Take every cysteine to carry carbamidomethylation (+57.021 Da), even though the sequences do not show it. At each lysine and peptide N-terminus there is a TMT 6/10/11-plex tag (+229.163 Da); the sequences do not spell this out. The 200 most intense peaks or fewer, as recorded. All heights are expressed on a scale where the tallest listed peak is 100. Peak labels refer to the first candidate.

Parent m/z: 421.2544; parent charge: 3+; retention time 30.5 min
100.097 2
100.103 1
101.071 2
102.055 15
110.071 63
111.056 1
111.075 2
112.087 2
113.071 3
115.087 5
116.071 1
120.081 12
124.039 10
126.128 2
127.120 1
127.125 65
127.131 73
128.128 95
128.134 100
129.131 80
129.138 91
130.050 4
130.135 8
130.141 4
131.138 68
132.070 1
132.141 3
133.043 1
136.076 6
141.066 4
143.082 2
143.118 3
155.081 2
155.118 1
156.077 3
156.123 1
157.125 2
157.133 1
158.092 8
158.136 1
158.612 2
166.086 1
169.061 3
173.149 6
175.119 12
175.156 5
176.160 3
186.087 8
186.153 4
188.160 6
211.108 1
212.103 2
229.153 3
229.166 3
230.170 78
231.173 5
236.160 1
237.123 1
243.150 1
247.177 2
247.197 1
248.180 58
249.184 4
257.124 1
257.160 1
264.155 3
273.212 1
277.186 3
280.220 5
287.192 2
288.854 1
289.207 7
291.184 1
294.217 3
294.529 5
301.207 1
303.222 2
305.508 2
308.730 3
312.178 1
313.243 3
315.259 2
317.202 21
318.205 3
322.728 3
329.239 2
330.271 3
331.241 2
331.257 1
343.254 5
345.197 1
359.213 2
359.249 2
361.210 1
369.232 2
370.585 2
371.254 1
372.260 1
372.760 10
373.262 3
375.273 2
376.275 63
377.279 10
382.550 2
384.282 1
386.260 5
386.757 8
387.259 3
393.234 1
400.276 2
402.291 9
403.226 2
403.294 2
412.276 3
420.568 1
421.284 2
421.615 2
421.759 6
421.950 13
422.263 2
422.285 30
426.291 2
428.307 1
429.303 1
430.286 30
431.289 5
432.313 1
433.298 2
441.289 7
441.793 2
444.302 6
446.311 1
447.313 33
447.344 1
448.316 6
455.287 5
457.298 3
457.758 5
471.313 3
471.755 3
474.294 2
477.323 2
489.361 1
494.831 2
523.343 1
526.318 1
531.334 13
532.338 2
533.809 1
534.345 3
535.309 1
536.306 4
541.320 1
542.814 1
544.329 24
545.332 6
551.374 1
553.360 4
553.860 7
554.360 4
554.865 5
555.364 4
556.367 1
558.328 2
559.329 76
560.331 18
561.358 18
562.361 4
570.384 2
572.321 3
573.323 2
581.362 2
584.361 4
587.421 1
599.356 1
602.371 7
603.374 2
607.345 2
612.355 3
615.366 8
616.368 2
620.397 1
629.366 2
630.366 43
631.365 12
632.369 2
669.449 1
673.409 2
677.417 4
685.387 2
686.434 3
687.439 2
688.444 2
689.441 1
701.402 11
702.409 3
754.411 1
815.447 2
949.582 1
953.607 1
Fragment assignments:
376.275 y1+ +K
447.313 y2+ +A
561.358 y3+ +N
317.202 b1+ +S
430.286 b2+ +L
559.329 b3+ +E
630.366 b4+ +A
701.402 b5+ +A
815.447 b6+ +N
359.249 y1-NH3+
429.303 y2-H2O+
544.329 y3-NH3+
615.366 y4-NH3+
412.276 b2-H2O+
541.320 b3-H2O+
612.355 b4-H2O+
289.207 a1+
402.291 a2+
531.334 a3+
602.371 a4+
673.409 a5+
115.087 internal AA-CO
143.082 internal AA
158.092 internal AN-CO
186.087 internal AN
257.124 internal AAN
102.055 immonium E
230.170 whole tag
126.128 tag reporter
127.120 tag reporter
127.125 tag reporter
127.131 tag reporter
128.128 tag reporter
128.134 tag reporter
129.131 tag reporter
129.138 tag reporter
130.135 tag reporter
130.141 tag reporter
131.138 tag reporter
132.141 tag reporter 13C
231.173 whole tag 13C
318.205 b1+ 13C
377.279 y1+ 13C
403.294 a2+ 13C
431.289 b2+ 13C
448.316 y2+ 13C
532.338 a3+ 13C
545.332 y3-NH3+ 13C
560.331 b3+ 13C
562.361 y3+ 13C
603.374 a4+ 13C
616.368 y4-NH3+ 13C
631.365 b4+ 13C
632.369 b4+ 13C2
702.409 b5+ 13C
Possible identities: {"SLEAANAK": "confident"}
PTMs: only the fixed ones; Mass error: -2.4 ppm; Share of listed intensity explained: 69%; Bond coverage: 7 of 7; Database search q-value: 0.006; From protein: Si:ch211-156l18.7 (KRT19, A0A669C559); Precursor neutral mass: 1260.741 Da; Order not fixed by the main ion series: none

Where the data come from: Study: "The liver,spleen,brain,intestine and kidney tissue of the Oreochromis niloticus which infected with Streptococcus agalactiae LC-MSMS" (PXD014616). Material from Oreochromis niloticus niloticus was analysed. Sample conditions: fraction: 10. The enzyme used for digestion was trypsin. Recorded with HCD fragmentation (instrument: Q Exactive).